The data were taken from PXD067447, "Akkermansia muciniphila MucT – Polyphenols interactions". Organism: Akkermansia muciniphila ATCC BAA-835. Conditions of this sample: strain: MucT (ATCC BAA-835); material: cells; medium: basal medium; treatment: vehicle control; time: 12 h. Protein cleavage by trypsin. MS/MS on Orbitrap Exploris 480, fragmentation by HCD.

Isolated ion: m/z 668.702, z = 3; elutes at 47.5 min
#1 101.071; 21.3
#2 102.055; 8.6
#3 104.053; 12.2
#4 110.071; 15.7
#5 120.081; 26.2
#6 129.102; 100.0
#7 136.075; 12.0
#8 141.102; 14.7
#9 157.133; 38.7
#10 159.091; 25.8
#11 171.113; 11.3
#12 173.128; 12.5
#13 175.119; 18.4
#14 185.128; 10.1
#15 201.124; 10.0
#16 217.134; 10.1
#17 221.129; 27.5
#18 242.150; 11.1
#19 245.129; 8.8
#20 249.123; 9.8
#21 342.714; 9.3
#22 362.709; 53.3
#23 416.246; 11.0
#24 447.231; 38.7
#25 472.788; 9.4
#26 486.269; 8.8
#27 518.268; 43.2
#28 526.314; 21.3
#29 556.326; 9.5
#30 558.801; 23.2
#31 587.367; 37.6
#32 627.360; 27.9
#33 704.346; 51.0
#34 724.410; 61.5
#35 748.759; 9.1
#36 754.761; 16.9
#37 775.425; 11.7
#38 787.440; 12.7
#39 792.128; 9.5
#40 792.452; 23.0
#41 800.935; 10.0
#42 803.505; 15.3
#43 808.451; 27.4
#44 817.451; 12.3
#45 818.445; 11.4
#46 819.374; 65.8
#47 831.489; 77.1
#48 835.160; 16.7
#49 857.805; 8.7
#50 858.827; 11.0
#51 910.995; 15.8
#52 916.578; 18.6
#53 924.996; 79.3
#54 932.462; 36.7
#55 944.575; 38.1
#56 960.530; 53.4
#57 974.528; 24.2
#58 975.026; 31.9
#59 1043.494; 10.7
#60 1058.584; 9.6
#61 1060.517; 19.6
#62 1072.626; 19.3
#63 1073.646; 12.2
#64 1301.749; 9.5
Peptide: GFRIIPFIQLDWAGNTR
Match probability: 99%
Modified residues: none | Source protein: Uncharacterized protein (Amuc_1743, B2UMK5) | Protein's organism: Akkermansia muciniphila | Observed mass: 2003.084 Da
Labelled peaks:
y_1: 175.119
y_4: 447.231
y_5: 518.268
y_6: 704.346
y_7: 819.374
y_8: 932.462
y_9: 1060.517
b_5: 587.367
b_6(2+): 342.714
b_7: 831.489
b_7(2+): 416.246
b_8: 944.575
b_8(2+): 472.788
b_9: 1072.626
y_9-NH3: 1043.494
a_8: 916.578
PFIQ internal: 486.269
imm Q: 101.071
imm F: 120.081
imm W: 159.091